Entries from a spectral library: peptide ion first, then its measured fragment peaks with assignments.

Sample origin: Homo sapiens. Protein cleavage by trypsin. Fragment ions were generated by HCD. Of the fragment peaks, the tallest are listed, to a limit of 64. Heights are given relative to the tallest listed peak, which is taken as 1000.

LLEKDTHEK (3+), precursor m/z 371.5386
(101.072 113)
(102.056 100) [imm. E]
(110.072 971) [imm. H]
(112.088 63)
(120.082 249)
(127.087 57)
(129.103 1000) [y1-H2O]
(130.087 444) [y1-NH3]
(131.082 70)
(136.076 319)
(147.114 622) [y1]
(158.093 69)
(159.077 79)
(169.098 61)
(173.129 58)
(175.120 355)
(187.108 72)
(199.182 204) [a2]
(204.135 66)
(209.141 185)
(215.140 148)
(221.105 116)
(226.120 68)
(234.146 100) [b4-NH3++]
(234.644 93)
(237.135 165)
(239.115 82)
(240.136 97)
(249.100 111)
(257.635 71) [y4++]
(258.145 104) [y2-H2O]
(260.198 176)
(267.110 86)
(276.157 65) [y2]
(288.205 58)
(289.164 60)
(290.596 126)
(292.158 142)
(306.117 73)
(306.655 75)
(331.199 108)
(334.123 481)
(339.168 68)
(350.118 68)
(352.162 110)
(353.222 62)
(355.071 63)
(362.169 76)
(379.197 66) [y6++]
(425.708 64)
(434.713 216) [y7-H2O++]
(443.719 94) [y7++]
(449.730 222)
(475.244 194)
(481.206 234)
(498.238 82)
(500.262 175) [y8++]
(507.244 268)
(514.264 78) [y4]
(566.291 66)
(627.342 63)
(629.290 140) [y5]
(757.386 116) [y6]
(886.429 65) [y7]
P(correct): 99%

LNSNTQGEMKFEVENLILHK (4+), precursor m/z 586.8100
(110.073 742) [imm. H]
(120.083 661) [imm. F]
(129.068 74)
(129.104 1000) [y1-H2O]
(130.088 106) [y1-NH3]
(136.078 455)
(138.093 75)
(141.104 82)
(147.115 340) [y1]
(156.079 98)
(157.063 118)
(169.136 613)
(174.090 216) [internal-NS-CO]
(175.121 193)
(183.115 610)
(187.074 91) [internal-GE]
(199.184 83)
(200.142 290) [a2]
(201.126 91) [internal-EV-CO]
(202.085 654) [internal-NS]
(211.110 631) [b2-NH3]
(217.139 440)
(226.086 111) [internal-EN-H2O]
(228.137 664) [b2]
(229.121 88) [internal-EV]
(230.117 182) [internal-TQ]
(244.095 81) [internal-EN]
(245.135 83)
(251.107 473)
(251.153 399) [internal-LH]
(260.145 109) [internal-MK]
(266.165 456) [y2-H2O]
(279.101 333)
(284.013 76)
(284.175 892) [y2]
(285.123 182)
(329.196 102)
(343.165 80) [internal-VEN]
(360.163 255)
(364.240 80) [internal-ILH]
(392.187 100)
(397.261 831) [y3]
(434.239 96)
(510.348 710) [y4]
(515.264 98)
(567.259 201)
(623.430 269) [y5]
(713.253 288)
(720.455 91) [y6-NH3]
(722.327 196)
(737.475 585) [y6]
(741.319 74)
(743.435 245)
(812.323 95)
(843.955 197) [y14++]
(849.497 89) [y7-NH3]
(866.519 485) [y7]
(927.352 814)
(929.345 241)
(959.014 74)
(965.594 242) [y8]
(1058.398 172)
(1094.637 263) [y9]
(1241.708 298) [y10]
P(correct): 99%

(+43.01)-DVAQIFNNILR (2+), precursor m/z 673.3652
(120.081 55) [imm. F]
(131.045 27) [a1]
(158.093 23) [y1-NH3]
(159.040 45) [b1]
(171.113 56) [internal-VA]
(175.119 189) [y1]
(183.077 47)
(187.107 62)
(191.103 28)
(196.144 26)
(197.129 45)
(200.103 170) [internal-AQ]
(212.103 34)
(214.155 38) [internal-QI-CO]
(215.103 59)
(215.139 29)
(229.093 49) [internal-NN]
(230.113 100) [a2]
(242.150 38) [internal-QI]
(258.108 778) [b2]
(261.159 23) [internal-IF]
(262.119 64) [internal-FN]
(271.175 22) [y2-NH3]
(288.203 113) [y2]
(299.172 95) [internal-VAQ]
(311.134 37) [b3-H2O]
(313.187 36) [internal-AQI]
(327.202 23)
(329.145 427) [b3]
(341.146 21)
(342.177 39) [internal-NNI]
(346.171 31)
(359.135 27)
(376.161 71) [internal-FNN]
(401.287 46) [y3]
(444.223 27)
(457.203 80) [b4]
(461.250 28)
(489.246 72) [internal-IFNN]
(498.301 39) [y4-NH3]
(500.290 35)
(515.331 80) [y4]
(525.268 23)
(540.290 28)
(569.500 21)
(570.287 24) [b5]
(600.279 24)
(612.347 27) [y5-NH3]
(629.372 250) [y5]
(759.353 19)
(759.415 73) [y6-NH3]
(776.441 1000) [y6]
(787.409 30)
(838.379 21)
(872.500 41) [y7-NH3]
(877.258 20)
(889.526 718) [y7]
(889.594 22)
(920.433 19)
(999.578 26)
(1000.559 154) [y8-NH3]
(1017.584 476) [y8]
(1071.596 96) [y9-NH3]
(1088.619 262) [y9]
P(correct): 99%

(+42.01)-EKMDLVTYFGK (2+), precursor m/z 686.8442
(110.096 153)
(120.081 578) [imm. F]
(129.102 957) [y1-H2O]
(130.086 345) [y1-NH3]
(136.076 733) [imm. Y]
(137.107 89)
(143.118 70)
(147.113 442) [y1]
(155.118 660)
(175.119 120)
(183.113 70) [internal-VT-H2O]
(183.149 78)
(186.087 92)
(186.123 213) [y2-H2O]
(195.113 71)
(201.123 111) [internal-VT]
(204.134 1000) [y2]
(230.150 239)
(237.123 121) [internal-TY-CO]
(240.134 226)
(263.069 100)
(265.118 134) [internal-TY]
(266.150 295)
(267.134 419)
(284.160 365)
(294.148 95)
(312.156 73)
(346.177 76)
(349.187 67)
(351.202 961) [y3]
(367.198 125)
(376.153 120)
(377.217 178)
(411.225 104)
(464.213 137)
(475.222 83)
(514.265 295) [y4]
(528.212 144) [b4-H2O]
(546.222 129) [b4]
(567.315 72)
(577.300 112)
(595.309 79)
(613.297 108)
(615.313 351) [y5]
(622.325 131)
(631.312 113) [a5]
(641.288 171)
(641.339 119)
(659.304 197) [b5]
(676.365 70)
(694.372 139)
(714.382 160) [y6]
(740.361 70) [b6-H2O]
(758.372 175) [b6]
(759.404 77)
(777.410 109)
(823.401 170)
(827.466 132) [y7]
(841.410 214) [b7-H2O]
(859.424 110) [b7]
(942.491 224) [y8]
(1004.475 68) [b8-H2O]
(1025.528 344)
(1089.526 143)
P(correct): 98%